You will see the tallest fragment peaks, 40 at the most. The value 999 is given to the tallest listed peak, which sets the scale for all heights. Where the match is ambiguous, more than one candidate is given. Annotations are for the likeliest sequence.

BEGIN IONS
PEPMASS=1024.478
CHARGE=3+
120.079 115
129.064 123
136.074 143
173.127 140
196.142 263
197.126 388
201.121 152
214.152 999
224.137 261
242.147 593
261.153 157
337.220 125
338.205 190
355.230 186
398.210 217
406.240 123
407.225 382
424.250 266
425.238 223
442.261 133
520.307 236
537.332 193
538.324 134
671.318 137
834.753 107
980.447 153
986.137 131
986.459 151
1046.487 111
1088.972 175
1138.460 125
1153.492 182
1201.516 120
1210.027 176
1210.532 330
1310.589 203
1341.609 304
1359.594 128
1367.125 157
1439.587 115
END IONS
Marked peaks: none made
Top hit: unidentified

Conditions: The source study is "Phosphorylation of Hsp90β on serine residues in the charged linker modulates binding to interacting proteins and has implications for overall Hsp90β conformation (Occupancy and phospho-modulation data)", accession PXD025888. Taxonomy: Homo sapiens. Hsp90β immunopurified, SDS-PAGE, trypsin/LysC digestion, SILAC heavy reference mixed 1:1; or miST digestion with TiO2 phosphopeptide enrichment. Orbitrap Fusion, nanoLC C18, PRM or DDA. Data acquired on Orbitrap Fusion.